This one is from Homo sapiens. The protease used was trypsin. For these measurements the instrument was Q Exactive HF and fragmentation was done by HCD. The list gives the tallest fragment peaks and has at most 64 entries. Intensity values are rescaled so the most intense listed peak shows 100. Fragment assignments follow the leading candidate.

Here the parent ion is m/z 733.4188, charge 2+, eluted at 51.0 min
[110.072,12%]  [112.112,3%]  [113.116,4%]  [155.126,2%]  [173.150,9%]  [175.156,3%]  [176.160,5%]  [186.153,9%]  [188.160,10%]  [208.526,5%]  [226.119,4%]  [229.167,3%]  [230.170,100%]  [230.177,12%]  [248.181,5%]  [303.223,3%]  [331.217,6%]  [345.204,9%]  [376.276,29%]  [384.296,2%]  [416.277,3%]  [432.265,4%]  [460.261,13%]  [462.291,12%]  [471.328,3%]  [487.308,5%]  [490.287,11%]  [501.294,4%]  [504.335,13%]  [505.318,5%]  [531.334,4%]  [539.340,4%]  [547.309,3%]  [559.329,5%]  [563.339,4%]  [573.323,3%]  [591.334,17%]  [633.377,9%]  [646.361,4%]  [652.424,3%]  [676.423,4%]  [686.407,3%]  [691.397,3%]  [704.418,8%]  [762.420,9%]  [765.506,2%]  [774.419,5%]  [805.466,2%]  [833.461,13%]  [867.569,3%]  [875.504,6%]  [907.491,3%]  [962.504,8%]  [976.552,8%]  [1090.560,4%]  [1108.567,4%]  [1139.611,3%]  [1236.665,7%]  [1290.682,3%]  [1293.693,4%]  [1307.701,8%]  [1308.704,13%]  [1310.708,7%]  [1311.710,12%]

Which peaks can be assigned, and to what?
376.28 → y1
504.34 → y2
633.38 → y3
762.42 → y4
875.50 → y5
976.55 → y6
1139.61 → y7
490.29 → b2
591.33 → b3
704.42 → b4
833.46 → b5
962.50 → b6
1090.56 → b7
487.31 → y2-NH3
573.32 → b3-H2O
686.41 → b4-H2O
462.29 → a2
563.34 → a3
676.42 → a4
805.47 → a5
230.17 → whole tag

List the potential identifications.
(tmt)-PYTLEEQK(tmt) (99%)

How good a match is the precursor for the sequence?
Using the theoretical m/z of 733.4188, one obtains an error of 0.0 ppm.

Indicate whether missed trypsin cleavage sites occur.
The peptide contains none.